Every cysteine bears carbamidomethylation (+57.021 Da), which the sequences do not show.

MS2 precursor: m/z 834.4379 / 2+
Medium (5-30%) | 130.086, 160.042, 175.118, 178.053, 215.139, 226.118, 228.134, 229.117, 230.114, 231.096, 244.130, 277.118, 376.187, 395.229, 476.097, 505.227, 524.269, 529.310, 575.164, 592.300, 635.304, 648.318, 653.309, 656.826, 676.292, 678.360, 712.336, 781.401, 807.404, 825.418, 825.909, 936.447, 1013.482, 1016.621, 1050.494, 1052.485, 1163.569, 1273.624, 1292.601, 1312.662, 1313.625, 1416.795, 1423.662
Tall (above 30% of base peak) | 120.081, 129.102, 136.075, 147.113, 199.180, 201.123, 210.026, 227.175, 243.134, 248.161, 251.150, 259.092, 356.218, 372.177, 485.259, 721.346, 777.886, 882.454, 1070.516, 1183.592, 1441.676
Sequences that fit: {"ILEELGMTKEEFTK": "90%"}
Elemental formula: C74H122N16O25S
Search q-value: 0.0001
Order not fixed by the main ion series: none
Fragment matches: {"y9": 1070.516, "a2": 199.180, "b2": 227.175, "y1-H2O": 129.102, "internal LEE": 372.177, "y10": 1183.592, "y1": 147.113, "b3": 356.218, "y7": 882.454, "b4": 485.259, "y12": 1441.676, "internal LE": 243.134, "y12(2+)": 721.346, "internal EE": 259.092, "y13(2+)": 777.886, "F immonium": 120.081, "y2": 248.161, "y11": 1312.662, "y1-NH3": 130.086, "internal LE-CO": 215.139, "y6": 781.401, "y5": 653.309, "y4": 524.269, "y11(2+)": 656.826, "internal EF": 277.118, "y8": 1013.482, "y10(2+)": 592.300, "y3": 395.229, "p-NH3(2+)": 825.909, "y12-H2O": 1423.662, "y12-H2O(2+)": 712.336, "p-H2O(2+)": 825.418, "y11-NH3(2+)": 648.318, "internal EE-CO": 231.096, "b11": 1273.624, "y5-H2O": 635.304}

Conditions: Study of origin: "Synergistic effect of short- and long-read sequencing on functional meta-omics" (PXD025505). Sample details: organism: human gut metagenome; material: feces; clinical group: healthy; extract: protein fraction from sequential DNA/RNA/protein extraction, in-gel tryptic digest. Proteolytic enzyme: trypsin. The spectra were recorded on Q Exactive HF.